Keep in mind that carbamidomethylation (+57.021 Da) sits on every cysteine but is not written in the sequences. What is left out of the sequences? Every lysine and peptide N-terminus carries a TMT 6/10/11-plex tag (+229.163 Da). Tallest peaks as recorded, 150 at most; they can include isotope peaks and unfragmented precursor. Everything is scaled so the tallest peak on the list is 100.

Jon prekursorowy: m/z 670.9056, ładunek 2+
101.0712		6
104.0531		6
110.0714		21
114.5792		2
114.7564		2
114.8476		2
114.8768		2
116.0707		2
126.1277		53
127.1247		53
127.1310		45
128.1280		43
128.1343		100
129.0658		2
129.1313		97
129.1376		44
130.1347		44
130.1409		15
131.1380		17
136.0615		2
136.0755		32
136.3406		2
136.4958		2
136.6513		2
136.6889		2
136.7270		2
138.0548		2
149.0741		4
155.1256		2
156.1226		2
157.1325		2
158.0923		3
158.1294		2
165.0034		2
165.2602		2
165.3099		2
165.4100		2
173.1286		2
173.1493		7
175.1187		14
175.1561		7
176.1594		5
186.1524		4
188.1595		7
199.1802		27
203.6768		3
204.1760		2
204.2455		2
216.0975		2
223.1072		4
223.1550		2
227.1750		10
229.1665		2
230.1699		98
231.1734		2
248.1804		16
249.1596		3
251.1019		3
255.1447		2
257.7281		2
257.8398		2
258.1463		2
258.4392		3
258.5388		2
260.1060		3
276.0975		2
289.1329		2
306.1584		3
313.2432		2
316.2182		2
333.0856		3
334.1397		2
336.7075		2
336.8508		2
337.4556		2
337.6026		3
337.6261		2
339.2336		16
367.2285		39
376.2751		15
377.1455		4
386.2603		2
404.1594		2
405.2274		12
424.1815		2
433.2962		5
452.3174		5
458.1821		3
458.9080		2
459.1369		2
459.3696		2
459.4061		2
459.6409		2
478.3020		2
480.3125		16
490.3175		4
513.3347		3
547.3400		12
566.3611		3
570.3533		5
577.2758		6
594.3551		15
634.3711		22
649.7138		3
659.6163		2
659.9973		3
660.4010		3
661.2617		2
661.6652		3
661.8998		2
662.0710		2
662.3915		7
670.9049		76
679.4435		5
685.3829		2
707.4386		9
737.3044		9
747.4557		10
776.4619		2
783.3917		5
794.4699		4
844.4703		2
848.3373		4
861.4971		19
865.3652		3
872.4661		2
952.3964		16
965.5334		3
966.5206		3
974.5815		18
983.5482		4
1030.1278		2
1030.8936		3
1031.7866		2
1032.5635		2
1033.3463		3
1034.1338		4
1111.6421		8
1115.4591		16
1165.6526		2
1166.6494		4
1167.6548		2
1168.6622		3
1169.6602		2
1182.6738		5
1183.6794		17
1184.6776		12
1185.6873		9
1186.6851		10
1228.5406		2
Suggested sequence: HLNLSGNK
Probability correct: 99%
Other contenders: none
Formula: C53[13C]8H103N15[15N]2O16 | Theoretical neutral mass: 1339.7978 Da | Error: -0.8 ppm | Bond coverage: 7 of 7 | Measured neutral mass: 1339.797 Da | Residues the ladder does not order: none
Fragment ions:
immonium H: 110.07
reporter: 126.13
reporter: 127.12
reporter: 127.13
reporter: 128.13
reporter: 128.13
reporter: 129.13
reporter: 129.14
reporter: 130.13
reporter: 130.14
reporter: 131.14
tag ion: 230.17
tag ion 13C: 231.17
int LSG: 258.15
a1+: 339.23
b1+: 367.23
y1+: 376.28
a2+: 452.32
b2+: 480.31
y2+: 490.32
y3+: 547.34
a3+: 566.36
b3+: 594.36
y4+: 634.37
precursor-H2O++: 661.90
precursor-NH3++: 662.39
precursor++: 670.90
a4+: 679.44
b4+: 707.44
y5+: 747.46
b5-H2O+: 776.46
b5+: 794.47
y6-NH3+: 844.47
y6+: 861.50
b7+: 965.53
y7+: 974.58

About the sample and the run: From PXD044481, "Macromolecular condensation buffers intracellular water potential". organism=Mus musculus. Sample conditions: material: primary lung fibroblasts; tmt channels: control, hypoosmotic, hyperosmotic, low temperature, high temperature (duplicates) mixed in one run. The digesting enzyme was trypsin. Measured on Q Exactive (HCD).